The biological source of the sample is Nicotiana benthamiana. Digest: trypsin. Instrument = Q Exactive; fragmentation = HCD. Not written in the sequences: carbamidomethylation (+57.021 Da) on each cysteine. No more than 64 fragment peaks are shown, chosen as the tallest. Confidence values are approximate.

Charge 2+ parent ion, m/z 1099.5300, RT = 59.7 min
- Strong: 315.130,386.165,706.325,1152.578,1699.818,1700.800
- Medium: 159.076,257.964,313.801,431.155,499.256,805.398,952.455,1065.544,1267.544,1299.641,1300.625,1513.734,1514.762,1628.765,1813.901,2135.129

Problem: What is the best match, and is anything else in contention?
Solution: DAQAIADDVFSLFVSEEVDK (99%)

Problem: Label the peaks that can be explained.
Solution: a2+ at 159.076, b3+ at 315.130, b4+ at 386.165, b5+ at 499.256, y6+ at 706.325, y7+ at 805.398, y8+ at 952.455, y9+ at 1065.544, y10+ at 1152.578, y11+ at 1299.641, y13+ at 1513.734, y14+ at 1628.765, y15+ at 1699.818

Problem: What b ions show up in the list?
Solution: b3, b4 and b5.